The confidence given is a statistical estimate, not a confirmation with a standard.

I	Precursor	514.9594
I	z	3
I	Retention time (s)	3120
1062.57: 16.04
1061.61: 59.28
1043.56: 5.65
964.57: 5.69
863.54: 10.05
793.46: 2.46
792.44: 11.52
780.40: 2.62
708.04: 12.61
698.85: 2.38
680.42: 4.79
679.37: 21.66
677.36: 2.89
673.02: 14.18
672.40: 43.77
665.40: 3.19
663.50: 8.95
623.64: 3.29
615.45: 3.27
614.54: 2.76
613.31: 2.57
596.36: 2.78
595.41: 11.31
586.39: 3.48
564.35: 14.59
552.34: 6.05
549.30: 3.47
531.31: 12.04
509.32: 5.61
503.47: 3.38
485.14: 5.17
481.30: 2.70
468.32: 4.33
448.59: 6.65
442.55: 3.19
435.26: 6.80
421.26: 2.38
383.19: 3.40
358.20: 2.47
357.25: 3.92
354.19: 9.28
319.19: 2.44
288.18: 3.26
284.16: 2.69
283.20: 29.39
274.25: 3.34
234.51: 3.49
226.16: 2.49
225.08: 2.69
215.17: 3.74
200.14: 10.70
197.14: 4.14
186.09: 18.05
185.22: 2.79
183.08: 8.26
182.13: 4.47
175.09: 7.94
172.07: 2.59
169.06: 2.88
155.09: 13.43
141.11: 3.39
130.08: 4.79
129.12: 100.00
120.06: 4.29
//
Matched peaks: 120.06 [imm F], 172.07 [a2], 175.09 [y1], 182.13 [b2-H2O], 183.08 [b2-NH3], 200.14 [b2], 288.18 [y2], 354.19 [b4], 435.26 [y3], 531.31 [y9²⁺], 564.35 [y4], 595.41 [y10²⁺], 663.50 [y12-H2O²⁺ or b7-NH3], 672.40 [y12²⁺], 679.37 [y5], 708.04 [y13²⁺], 792.44 [y6], 793.46 [y6 13C], 863.54 [y7], 964.57 [y8], 1043.56 [y9-H2O], 1061.61 [y9], 1062.57 [y9 13C]
Likeliest peptide: KAPGKPTALDEFIR
Estimated confidence: firm
Molecular formula: C70H115N19O20
Theoretical neutral mass: 1541.8566 Da
Cleavages seen: 12 of 13
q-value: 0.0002
Protein: Protease modulator HflK (N4G62_08620, A0ABU5LQ82)
Protein positions: 46-59
Measured neutral mass: 1541.856 Da
Stretches of unproven order: P3-G4

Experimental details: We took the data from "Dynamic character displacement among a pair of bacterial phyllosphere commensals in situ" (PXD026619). Species in the dataset: Rhizobium sp. Leaf68 and Sphingomonas sp. Leaf257. Two leaf commensal bacteria, Sphingomonas Leaf257 and Rhizobium Leaf68, were recovered from Arabidopsis phyllosphere after mono- or co-colonization and their proteomes compared. Growth on agar served as a reference to in planta conditions. The aim was to test whether co-occurrence shifts proteome allocation. Protease used: trypsin. MS instrument: Orbitrap Fusion | fragmentation: HCD. Fragment m/z values are accurate only to about 0.5.